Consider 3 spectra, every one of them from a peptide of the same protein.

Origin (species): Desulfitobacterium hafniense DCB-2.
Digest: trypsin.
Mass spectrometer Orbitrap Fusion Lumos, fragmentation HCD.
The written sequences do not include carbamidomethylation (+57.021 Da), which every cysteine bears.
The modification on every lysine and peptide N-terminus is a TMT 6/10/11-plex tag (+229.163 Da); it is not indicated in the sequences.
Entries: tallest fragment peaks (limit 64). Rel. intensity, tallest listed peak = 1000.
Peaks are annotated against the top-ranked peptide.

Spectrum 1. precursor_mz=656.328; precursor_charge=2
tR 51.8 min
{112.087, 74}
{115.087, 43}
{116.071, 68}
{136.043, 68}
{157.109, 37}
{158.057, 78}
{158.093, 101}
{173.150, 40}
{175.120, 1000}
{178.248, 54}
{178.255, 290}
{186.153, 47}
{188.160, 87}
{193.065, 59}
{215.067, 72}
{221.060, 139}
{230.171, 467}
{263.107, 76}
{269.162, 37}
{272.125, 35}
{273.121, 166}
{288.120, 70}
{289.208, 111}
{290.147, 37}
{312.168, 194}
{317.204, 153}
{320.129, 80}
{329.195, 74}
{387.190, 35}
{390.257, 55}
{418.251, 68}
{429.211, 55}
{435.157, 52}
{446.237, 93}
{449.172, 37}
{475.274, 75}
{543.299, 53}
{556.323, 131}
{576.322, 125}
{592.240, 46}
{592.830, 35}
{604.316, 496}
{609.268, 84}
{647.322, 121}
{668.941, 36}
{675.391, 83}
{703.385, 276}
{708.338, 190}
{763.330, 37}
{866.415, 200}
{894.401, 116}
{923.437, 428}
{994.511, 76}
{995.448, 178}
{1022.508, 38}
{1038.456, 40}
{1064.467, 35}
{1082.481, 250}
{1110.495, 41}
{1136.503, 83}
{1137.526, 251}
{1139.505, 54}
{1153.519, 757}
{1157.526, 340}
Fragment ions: y1 (175.120) | y2 (290.147) | y4 (446.237) | y5 (609.268) | y6 (708.338) | y8 (894.401) | y9 (995.448) | b1 (317.204) | b2 (418.251) | b3 (475.274) | b4 (604.316) | b5 (703.385) | b6 (866.415) | b7 (923.437) | b8 (1022.508) | b9 (1137.526) | y1-H2O (157.109) | y1-NH3 (158.093) | y2-NH3 (273.121) | y4-NH3 (429.211) | y5-NH3 (592.240) | a1 (289.208) | a2 (390.257) | a4 (576.322) | a5 (675.391) | a8 (994.511) | prec-H2O++ (647.322) | int. M[Dioxidation]G-CO (193.065) | int. M[Dioxidation]G (221.060) | int. VM[Dioxidation] (263.107) | int. GVD (272.125) | int. TGE (288.120) | int. VM[Dioxidation]G (320.129) | int. TGEV (387.190) | int. M[Dioxidation]GVD (435.157) | int. GEVM[Dioxidation] (449.172) | Imm-R-NH3 (112.087) | intact tag (230.171)
Peptide: STGEVM[Dioxidation]GVDR - fairly high

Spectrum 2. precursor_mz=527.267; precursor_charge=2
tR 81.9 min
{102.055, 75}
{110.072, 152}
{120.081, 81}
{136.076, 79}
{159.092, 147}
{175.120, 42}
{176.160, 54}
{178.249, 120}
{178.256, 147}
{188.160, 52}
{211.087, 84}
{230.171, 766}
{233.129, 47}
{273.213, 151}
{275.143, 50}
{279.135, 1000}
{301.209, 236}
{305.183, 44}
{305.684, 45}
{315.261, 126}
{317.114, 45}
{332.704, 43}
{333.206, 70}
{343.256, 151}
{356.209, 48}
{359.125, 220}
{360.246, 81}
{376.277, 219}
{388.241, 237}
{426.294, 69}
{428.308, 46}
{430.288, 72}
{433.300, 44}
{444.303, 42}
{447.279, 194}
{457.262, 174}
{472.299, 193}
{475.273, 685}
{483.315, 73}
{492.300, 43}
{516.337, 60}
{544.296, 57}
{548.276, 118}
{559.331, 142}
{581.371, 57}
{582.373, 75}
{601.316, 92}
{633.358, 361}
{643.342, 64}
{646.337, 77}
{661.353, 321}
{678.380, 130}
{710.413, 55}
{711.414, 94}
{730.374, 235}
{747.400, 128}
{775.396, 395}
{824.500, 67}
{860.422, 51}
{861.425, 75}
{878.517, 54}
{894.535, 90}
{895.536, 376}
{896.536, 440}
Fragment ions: y2 (279.135) | b1 (301.209) | b2 (388.241) | b3 (475.273) | b4 (661.353) | b5 (775.396) | b3-H2O (457.262) | b4-H2O (643.342) | a1 (273.213) | a2 (360.246) | a3 (447.279) | a4 (633.358) | a5 (747.400) | Imm-Y (136.076) | Imm-W (159.092) | intact tag (230.171)
Peptide: ASSWNPY - fairly high

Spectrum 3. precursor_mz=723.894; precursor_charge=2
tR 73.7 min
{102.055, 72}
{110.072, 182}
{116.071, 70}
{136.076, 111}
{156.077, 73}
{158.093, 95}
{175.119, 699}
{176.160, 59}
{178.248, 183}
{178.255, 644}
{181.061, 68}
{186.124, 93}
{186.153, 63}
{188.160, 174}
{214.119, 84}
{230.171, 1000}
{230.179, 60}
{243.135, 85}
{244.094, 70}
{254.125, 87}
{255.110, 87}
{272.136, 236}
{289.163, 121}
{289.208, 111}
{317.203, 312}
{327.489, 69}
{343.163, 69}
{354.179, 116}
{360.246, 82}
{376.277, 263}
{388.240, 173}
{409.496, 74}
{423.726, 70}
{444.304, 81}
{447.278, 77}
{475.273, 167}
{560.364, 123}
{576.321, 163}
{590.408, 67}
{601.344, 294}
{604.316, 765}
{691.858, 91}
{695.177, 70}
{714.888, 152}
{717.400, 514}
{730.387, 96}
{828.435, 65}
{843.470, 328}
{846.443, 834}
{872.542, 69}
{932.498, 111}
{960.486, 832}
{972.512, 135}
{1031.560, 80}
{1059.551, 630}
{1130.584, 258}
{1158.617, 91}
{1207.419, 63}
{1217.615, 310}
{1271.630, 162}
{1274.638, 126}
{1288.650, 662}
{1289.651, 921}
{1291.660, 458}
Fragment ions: y1 (175.119) | y2 (289.163) | y5 (601.344) | y6 (730.387) | y7 (843.470) | y8 (972.512) | y10 (1130.584) | b1 (317.203) | b2 (388.240) | b3 (475.273) | b4 (604.316) | b5 (717.400) | b6 (846.443) | b7 (960.486) | b8 (1059.551) | b9 (1158.617) | y1-NH3 (158.093) | y2-NH3 (272.136) | b6-H2O (828.435) | a1 (289.208) | a2 (360.246) | a3 (447.278) | a4 (576.321) | a7 (932.498) | a8 (1031.560) | prec-H2O++ (714.888) | int. NV-CO (186.124) | int. NV (214.119) | int. EL (243.135) | int. EN (244.094) | int. ENV (343.163) | Imm-E (102.055) | intact tag (230.171)
Peptide: SASELENVVNR - high

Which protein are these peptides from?
Carbamoyl phosphate synthase large chain (carB, B8FT10).

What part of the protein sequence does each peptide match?
ASSWNPY (457-463), SASELENVVNR (728-738), STGEVMGVDR (912-921).

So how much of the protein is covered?
Coverage 3% (28/1065 residues).